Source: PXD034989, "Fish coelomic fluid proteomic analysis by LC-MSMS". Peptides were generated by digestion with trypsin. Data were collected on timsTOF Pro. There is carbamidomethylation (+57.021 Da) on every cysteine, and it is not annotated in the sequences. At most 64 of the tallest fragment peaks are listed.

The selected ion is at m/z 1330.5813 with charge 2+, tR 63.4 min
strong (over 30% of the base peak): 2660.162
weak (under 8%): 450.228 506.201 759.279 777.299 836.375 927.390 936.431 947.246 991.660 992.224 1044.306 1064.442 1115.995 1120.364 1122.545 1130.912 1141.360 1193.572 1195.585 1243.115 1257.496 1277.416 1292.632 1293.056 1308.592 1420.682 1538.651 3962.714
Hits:
#1 ESSENTEFNMAQVASVTQQESSEK (0.90)
Modifications: none
Molecular formula: C107H170N30O47S
Precursor mass error: -2.8 ppm
Intensity explained: 74%
Bonds covered: 7 of 23
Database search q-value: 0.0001
Stretches of unproven order: E1-E7, F8-A11, S15-V16, T17-E20, S21-K24
Peak assignments: 450.228 [y4+], 759.279 [b7-H2O+], 777.299 [b7+], 936.431 [y8+], 1122.545 [y10+], 1193.572 [y11+], 1292.632 [y12+], 1420.682 [y13+], 1538.651 [b14+], 2660.162 [precursor+]